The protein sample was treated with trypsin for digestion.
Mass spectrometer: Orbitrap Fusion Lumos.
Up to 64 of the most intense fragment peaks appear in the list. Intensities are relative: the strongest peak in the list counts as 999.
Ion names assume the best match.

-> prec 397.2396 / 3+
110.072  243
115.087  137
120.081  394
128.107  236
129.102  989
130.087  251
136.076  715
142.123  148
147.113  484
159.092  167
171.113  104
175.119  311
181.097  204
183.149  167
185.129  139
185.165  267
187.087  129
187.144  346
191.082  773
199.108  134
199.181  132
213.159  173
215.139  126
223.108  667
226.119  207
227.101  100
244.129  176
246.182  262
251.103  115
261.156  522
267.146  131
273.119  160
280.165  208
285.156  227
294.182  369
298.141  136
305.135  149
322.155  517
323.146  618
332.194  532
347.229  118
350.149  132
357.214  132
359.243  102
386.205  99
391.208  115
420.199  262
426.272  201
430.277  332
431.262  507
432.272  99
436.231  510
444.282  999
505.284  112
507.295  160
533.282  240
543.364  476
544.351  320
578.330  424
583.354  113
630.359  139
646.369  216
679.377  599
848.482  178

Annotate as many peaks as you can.
110.07 [imm H]; 129.10 [y1-H2O]; 130.09 [y1-NH3]; 147.11 [y1]; 244.13 [y2-NH3]; 261.16 [y2]; 267.15 [b5 2+]; 285.16 [internal-VAN]; 305.14 [b3-H2O]; 323.15 [b3]; 332.19 [y3]; 431.26 [y4]; 436.23 [b4]; 533.28 [b5]; 544.35 [y5]; 646.37 [b6]

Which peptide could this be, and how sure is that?
ANHIPLLVANK [secure, 99%]

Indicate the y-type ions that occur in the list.
y1, y2, y3, y4 and y5.

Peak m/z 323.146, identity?
m/z 323.146 is due to b3, that is, the first 3 residues (ANH), charge 1+.